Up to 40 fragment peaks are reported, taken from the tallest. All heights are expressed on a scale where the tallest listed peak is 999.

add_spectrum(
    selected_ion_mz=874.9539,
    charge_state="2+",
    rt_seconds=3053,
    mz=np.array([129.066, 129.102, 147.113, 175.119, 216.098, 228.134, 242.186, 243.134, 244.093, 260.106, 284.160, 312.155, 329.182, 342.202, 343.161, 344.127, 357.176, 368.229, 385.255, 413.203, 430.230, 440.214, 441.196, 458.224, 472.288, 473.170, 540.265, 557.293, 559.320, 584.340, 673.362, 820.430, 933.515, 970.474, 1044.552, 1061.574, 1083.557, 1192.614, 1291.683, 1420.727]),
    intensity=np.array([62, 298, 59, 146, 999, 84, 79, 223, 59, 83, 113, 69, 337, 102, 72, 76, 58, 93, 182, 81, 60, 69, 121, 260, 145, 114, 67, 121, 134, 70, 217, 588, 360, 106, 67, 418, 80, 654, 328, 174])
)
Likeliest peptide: TNLEVMQIFNSSPIR (high)
PTMs: none
Chemical formula: C76H125N21O24S
Monoisotopic mass: 1747.8927 Da
Precursor mass error: +0.3 ppm
Explained intensity: 83%
Bonds covered: 12 of 14
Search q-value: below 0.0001
Protein's organism: Aliivibrio salmonicida
Assignments:
  175.12 y1
  216.10 b2
  228.13 int NL
  243.13 int LE
  260.11 int MQ
  312.16 b3-NH3
  329.18 b3
  342.20 int LEV
  357.18 int NLE
  368.23 y3-NH3
  385.26 y3
  430.23 a4
  440.21 b4-H2O
  441.20 b4-NH3
  458.22 b4
  472.29 y4
  540.27 b5-NH3
  557.29 b5
  559.32 y5
  673.36 y6
  820.43 y7
  933.52 y8
  1044.55 y9-NH3
  1061.57 y9
  1192.61 y10
  1291.68 y11
  1420.73 y12

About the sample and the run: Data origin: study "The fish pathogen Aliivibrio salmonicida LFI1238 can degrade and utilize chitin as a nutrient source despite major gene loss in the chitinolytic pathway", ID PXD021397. Organism: Aliivibrio salmonicida LFI1238. The sample: strain: LFI1238; medium: minimal medium with 1% beta-chitin as sole carbon source; time: mid-exponential phase. Enzyme: trypsin. Which instrument and fragmentation? Q Exactive and HCD.